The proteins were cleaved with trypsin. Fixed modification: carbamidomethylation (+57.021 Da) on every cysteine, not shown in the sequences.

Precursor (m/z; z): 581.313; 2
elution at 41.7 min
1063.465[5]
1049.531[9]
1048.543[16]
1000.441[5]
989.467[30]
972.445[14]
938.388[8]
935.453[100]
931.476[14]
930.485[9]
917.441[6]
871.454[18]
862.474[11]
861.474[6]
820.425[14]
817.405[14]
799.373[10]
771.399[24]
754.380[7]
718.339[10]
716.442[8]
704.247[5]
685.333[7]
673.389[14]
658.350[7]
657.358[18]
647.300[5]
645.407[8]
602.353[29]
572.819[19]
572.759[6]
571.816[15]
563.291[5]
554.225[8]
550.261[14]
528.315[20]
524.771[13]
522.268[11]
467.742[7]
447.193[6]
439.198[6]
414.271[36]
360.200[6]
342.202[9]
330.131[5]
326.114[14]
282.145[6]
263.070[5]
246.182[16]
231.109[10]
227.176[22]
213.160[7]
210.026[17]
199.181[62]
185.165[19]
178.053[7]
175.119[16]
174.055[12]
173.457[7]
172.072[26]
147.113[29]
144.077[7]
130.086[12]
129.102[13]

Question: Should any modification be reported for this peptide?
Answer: Yes. Mods: oxidation on M4.

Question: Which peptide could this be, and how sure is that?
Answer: IIDM[+15.9949]APSGTKI
Conf.: confident
Other contenders: -

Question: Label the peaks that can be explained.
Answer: a2 at 199.181; b2 at 227.176; b3 at 342.202; internal-IDM[+15.9949]A at 447.193; y10++ at 524.771; y6 at 602.353; y7 at 673.389; y8 at 820.425; y9-CH4SO at 871.454; y9-H2O at 917.441; y9 at 935.453; y10 at 1048.543

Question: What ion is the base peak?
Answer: At m/z 935.453: y9, corresponding to the last 9 residues (DMAPSGTKI), charge 1+.

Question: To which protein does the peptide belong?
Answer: Single-stranded-DNA-specific exonuclease RecJ (recJ, A0A916NZC9), residues 556 to 566.